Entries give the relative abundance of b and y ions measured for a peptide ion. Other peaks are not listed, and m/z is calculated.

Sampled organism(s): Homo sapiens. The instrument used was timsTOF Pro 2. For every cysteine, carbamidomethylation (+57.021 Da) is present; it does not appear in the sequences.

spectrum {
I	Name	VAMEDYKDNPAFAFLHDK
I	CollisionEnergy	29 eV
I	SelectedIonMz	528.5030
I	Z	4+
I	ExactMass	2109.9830
[617.774, 100] "b11++"
[439.232, 90] "y7++"
[365.698, 81] "y6++"
[659.351, 71] "y5"
[512.283, 71] "y4"
[783.391, 69] "y13++"
[533.729, 68] "b9++"
[905.426, 59] "y15++"
[840.904, 56] "y14++"
[877.457, 54] "y7"
[1045.547, 50] "y9"
[330.179, 46] "y5++"
[399.199, 46] "y3"
[730.388, 45] "y6"
[546.223, 40] "b5"
[800.361, 36] "b14++"
[948.494, 34] "y8"
[1274.616, 34] "y11"
[1066.451, 30] "b9"
[523.277, 27] "y9++"
[302.153, 26] "b3"
}

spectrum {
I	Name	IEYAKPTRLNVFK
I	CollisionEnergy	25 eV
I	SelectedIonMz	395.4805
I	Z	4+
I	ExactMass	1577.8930
[487.793, 100] "y8++"
[587.359, 97] "y10++"
[605.329, 58] "b5"
[406.197, 46] "b3"
[593.833, 45] "b10++"
[551.840, 44] "y9++"
[393.250, 43] "y3"
[243.134, 41] "b2"
[974.578, 41] "y8"
[877.525, 41] "y7"
[439.266, 34] "y7++"
[1173.710, 31] "y10"
[620.377, 29] "y5"
[294.181, 29] "y2"
[776.478, 24] "y6"
}

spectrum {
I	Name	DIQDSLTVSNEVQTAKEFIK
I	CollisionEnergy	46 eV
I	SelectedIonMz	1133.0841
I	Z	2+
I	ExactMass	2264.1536
[664.403, 100] "y5"
[1492.801, 53] "y13"
[1192.657, 48] "y10"
[1593.848, 41] "y14"
[1063.615, 41] "y9"
[1393.732, 24] "y12"
[773.368, 16] "b7"
[536.308, 9] "y4"
}

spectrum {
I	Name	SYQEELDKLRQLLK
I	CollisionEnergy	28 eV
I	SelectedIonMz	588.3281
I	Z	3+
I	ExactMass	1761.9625
[756.941, 100] "y12++"
[692.912, 66] "y11++"
[563.869, 53] "y9++"
[379.161, 40] "b3"
[507.327, 34] "y8++"
[695.852, 31] "b11++"
[808.936, 31] "b13++"
[251.103, 29] "b2"
[628.390, 28] "y10++"
[449.813, 26] "y7++"
[898.620, 21] "y7"
[838.473, 20] "y13++"
[657.441, 19] "y5"
[508.204, 18] "b4"
[770.525, 13] "y6"
[752.394, 13] "b12++"
[637.246, 12] "b5"
}

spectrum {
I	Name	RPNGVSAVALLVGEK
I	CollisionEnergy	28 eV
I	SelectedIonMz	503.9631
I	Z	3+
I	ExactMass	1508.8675
[828.519, 100] "y8"
[426.738, 84] "b9++"
[524.294, 80] "b5"
[852.469, 73] "b9"
[543.332, 69] "y11++"
[545.329, 69] "y5"
[682.363, 65] "b7"
[729.451, 63] "y7"
[432.245, 58] "y4"
[658.413, 56] "y6"
[682.388, 56] "b14++"
[333.177, 53] "y3"
[611.326, 22] "b6"
}

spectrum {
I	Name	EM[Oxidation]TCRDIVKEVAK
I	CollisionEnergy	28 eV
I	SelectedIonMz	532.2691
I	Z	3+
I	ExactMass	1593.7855
[393.758, 100] "y7++"
[337.216, 80] "y6++"
[609.337, 78] "y10++"
[659.861, 77] "y11++"
[733.379, 73] "y12++"
[673.424, 70] "y6"
[574.356, 67] "y5"
[317.218, 53] "y3"
[639.794, 42] "b10++"
[786.508, 40] "y7"
[809.292, 40] "b6"
[529.322, 39] "y9++"
[1021.444, 39] "b8"
[446.261, 30] "y4"
[1318.715, 5] "y11"
}

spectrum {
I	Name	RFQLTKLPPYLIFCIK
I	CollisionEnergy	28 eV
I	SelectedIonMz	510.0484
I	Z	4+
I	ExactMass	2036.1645
[492.803, 100] "b8++"
[622.861, 84] "b10++"
[567.296, 79] "y4"
[444.277, 78] "b7++"
[679.403, 74] "b11++"
[774.462, 52] "b6"
[680.380, 48] "y5"
[420.228, 39] "y3"
[887.546, 38] "b7"
[646.367, 23] "b5"
[956.527, 23] "y7"
[793.464, 15] "y6"
}

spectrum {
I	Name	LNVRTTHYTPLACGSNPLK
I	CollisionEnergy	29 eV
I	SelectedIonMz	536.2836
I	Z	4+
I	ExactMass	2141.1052
[543.788, 100] "b9++"
[648.857, 57] "b11++"
[615.346, 50] "y6"
[493.264, 42] "b8++"
[388.192, 30] "y7++"
[592.315, 28] "b10++"
[822.458, 27] "b7"
[685.399, 27] "b6"
[471.293, 26] "y4"
[775.377, 23] "y7"
[579.303, 21] "y11++"
[357.250, 20] "y3"
[729.364, 19] "y13++"
[423.711, 18] "y8++"
[985.521, 17] "b8"
[684.375, 17] "b12++"
[846.414, 16] "y8"
[558.325, 13] "y5"
[327.203, 13] "b3"
[1086.569, 12] "b9"
[411.733, 12] "b7++"
[483.304, 9] "b4"
[959.498, 8] "y9"
[1056.551, 7] "y10"
[792.901, 2] "b14++"
}

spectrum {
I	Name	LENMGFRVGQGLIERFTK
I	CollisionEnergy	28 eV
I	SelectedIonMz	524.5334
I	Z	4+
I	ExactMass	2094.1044
[680.373, 100] "y5"
[453.774, 87] "y7++"
[793.457, 77] "y6"
[804.454, 73] "y14++"
[775.944, 66] "y13++"
[869.975, 65] "y15++"
[482.285, 64] "y8++"
[397.232, 61] "y6++"
[395.229, 58] "y3"
[551.330, 55] "y4"
[926.996, 51] "y16++"
[906.541, 48] "y7"
[545.239, 46] "b5"
[702.410, 46] "y12++"
[1302.662, 43] "b12"
[1148.642, 33] "y10"
[963.562, 30] "y8"
}

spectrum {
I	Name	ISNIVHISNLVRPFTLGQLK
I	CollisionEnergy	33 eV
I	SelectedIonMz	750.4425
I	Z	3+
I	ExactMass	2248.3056
[664.378, 100] "b6"
[673.899, 85] "b12++"
[911.539, 68] "y16++"
[793.475, 68] "y14++"
[1068.618, 65] "y19++"
[579.853, 55] "y10++"
[862.004, 55] "y15++"
[527.319, 49] "b5"
[736.933, 45] "y13++"
[1059.631, 36] "y9"
}